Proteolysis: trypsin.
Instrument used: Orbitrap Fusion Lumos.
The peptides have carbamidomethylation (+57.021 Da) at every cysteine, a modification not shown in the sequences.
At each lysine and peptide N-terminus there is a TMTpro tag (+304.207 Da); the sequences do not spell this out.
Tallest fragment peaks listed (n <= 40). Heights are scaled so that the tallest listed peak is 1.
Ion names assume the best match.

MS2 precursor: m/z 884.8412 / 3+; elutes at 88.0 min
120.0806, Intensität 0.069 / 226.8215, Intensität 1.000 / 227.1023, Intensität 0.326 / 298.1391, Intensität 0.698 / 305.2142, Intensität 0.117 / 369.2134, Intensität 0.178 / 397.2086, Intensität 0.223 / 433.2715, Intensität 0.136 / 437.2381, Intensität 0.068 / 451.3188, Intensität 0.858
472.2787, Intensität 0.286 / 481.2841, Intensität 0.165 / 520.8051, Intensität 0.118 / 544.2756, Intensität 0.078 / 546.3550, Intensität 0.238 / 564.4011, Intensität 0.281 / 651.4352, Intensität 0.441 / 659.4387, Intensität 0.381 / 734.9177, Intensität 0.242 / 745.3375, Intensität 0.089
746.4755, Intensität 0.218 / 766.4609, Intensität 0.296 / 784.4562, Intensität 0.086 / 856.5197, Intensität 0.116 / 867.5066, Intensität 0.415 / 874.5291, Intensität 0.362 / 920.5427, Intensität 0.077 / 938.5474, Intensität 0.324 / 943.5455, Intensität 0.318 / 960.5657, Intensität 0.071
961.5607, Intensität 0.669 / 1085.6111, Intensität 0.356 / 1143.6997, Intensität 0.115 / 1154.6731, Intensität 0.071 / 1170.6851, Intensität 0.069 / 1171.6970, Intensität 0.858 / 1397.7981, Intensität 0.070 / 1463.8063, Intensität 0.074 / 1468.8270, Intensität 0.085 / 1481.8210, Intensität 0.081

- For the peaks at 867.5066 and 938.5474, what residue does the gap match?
  Gap 71.0408: alanine (A), residue mass 71.0371.

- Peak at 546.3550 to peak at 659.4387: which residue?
  Subtraction gives 113.0837, which matches the residue mass of leucine or isoleucine (L/I) (113.0841).

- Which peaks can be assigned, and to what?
  451.3188: y1 +K; 564.4011: y2 +L; 651.4352: y3 +S; 766.4609: y4 +D; 867.5066: y5 +T; 938.5474: y6 +A; 1085.6111: y7 +F; 1481.8210: y11; 433.2715: b1 +Q; 546.3550: b2 +L; 659.4387: b3 +L; 746.4755: b4 +S; 874.5291: b5 +Q; 961.5607: b6 +S; 1171.6970: b8 +PL; 1397.7981: b10 +PE; 1468.8270: b11 +A; 920.5427: y6-H2O; 1463.8063: y11-H2O; 856.5197: b5-H2O; 943.5455: b6-H2O; 1154.6731: b8-NH3; 1143.6997: a8; 227.1023: internal PE; 298.1391: internal PEA; 397.2086: internal PEAV; 437.2381: internal PLPE; 544.2756: internal PEAVF; 120.0806: imm F; 305.2142: intact tag

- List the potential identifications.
  QLLSQSPLPEAVFATDSLK (99%)

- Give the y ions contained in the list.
  y1, y2, y3, y4, y5, y6, y7 and y11.